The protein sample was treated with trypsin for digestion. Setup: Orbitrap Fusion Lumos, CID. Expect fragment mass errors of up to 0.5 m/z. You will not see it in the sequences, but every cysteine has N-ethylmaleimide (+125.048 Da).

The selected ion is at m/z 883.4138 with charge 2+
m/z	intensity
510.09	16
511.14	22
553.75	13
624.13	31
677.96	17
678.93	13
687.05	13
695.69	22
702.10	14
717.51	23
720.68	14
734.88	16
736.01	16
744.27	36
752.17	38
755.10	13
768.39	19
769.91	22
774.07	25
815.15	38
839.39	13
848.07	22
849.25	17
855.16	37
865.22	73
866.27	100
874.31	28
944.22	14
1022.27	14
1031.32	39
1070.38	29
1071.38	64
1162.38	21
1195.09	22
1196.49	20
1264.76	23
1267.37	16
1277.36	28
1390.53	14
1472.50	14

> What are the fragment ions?
695.69 (y13(2+)), 744.27 (y7), 752.17 (y14(2+)), 815.15 (y8), 874.31 (parent-18(2+)), 944.22 (y9), 1022.27 (b9), 1031.32 (y10), 1162.38 (y11), 1277.36 (y12), 1390.53 (y13), 1472.50 (b14)

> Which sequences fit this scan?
{"DFLLDMSEAGGQAHFK": "very high"}

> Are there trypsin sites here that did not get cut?
Missed cleavages: none.

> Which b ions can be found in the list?
b9 and b14.

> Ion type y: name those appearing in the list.
y7, y8, y9, y10, y11, y12, y13 and y14.